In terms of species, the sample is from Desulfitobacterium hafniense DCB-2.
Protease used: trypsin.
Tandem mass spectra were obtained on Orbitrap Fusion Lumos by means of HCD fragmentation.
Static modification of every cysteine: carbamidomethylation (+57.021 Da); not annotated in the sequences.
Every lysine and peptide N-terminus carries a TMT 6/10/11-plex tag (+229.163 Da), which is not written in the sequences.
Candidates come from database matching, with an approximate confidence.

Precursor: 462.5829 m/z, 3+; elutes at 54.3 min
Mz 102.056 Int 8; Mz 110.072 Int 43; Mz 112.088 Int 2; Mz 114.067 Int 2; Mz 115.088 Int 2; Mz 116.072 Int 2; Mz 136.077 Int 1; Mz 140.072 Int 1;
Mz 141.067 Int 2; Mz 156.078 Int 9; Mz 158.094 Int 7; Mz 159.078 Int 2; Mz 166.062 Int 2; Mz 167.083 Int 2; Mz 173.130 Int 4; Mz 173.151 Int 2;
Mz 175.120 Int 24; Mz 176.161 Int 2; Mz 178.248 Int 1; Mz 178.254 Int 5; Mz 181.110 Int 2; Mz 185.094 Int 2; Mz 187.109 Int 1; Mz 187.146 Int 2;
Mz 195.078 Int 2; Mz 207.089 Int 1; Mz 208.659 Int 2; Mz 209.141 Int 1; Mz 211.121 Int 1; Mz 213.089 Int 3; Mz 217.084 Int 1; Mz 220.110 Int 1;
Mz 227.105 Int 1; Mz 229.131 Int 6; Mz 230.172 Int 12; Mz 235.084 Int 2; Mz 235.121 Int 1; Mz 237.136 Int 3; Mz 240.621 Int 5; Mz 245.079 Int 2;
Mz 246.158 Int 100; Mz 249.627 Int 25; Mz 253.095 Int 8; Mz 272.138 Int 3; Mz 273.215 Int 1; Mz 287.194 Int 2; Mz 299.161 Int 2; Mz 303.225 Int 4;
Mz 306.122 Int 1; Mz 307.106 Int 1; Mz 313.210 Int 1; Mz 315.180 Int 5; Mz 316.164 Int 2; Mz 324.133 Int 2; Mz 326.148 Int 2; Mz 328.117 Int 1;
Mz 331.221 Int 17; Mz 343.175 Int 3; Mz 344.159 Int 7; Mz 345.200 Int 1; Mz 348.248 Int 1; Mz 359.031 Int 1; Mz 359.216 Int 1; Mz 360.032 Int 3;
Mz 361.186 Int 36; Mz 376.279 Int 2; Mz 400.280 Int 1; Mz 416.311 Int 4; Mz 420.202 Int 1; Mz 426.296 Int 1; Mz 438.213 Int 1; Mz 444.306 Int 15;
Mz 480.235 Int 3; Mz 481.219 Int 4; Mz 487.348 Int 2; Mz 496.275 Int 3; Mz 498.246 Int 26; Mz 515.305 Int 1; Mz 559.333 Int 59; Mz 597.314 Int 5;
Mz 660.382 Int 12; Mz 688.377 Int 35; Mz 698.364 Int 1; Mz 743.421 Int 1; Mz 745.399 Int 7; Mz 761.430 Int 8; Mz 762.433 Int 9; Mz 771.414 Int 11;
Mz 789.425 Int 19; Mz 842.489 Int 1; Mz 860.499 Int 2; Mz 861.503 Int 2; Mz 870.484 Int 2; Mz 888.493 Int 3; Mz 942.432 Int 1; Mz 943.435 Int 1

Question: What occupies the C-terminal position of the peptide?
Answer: Arginine, R.

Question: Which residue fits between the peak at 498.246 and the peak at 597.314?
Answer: The gap is 99.068, which matches valine (V), residue mass 99.068.

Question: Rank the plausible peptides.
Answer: TIDETVHN(deam)AR
How sure: confident
Alternative assignments: none

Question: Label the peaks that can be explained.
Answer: 102.056: imm(E); 110.072: imm(H); 112.088: imm(R-NH3); 158.094: y1-NH3+; 175.120: y1+; 209.141: int. VH-CO; 217.084: int. DE-CO; 229.131: y2-NH3+; 230.172: whole tag; 237.136: int. VH; 245.079: int. DE; 246.158: y2+; 249.627: y4++; 253.095: int. HN(deam); 299.161: y5++; 303.225: a1+; 324.133: int. HN(deam)A; 331.221: b1+; 343.175: y3-H2O+; 344.159: y3-NH3+; 361.186: y3+; 416.311: a2+; 426.296: b2-H2O+; 444.306: b2+; 480.235: y4-H2O+; 481.219: y4-NH3+; 498.246: y4+; 559.333: b3+; 597.314: y5+; 660.382: a4+; 688.377: b4+; 698.364: y6+; 761.430: a5+; 771.414: b5-H2O+; 789.425: b5+; 860.499: a6+; 870.484: b6-H2O+; 888.493: b6+; 942.432: y8+; 943.435: y8+ isotope

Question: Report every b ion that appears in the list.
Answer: b1, b2, b3, b4, b5 and b6.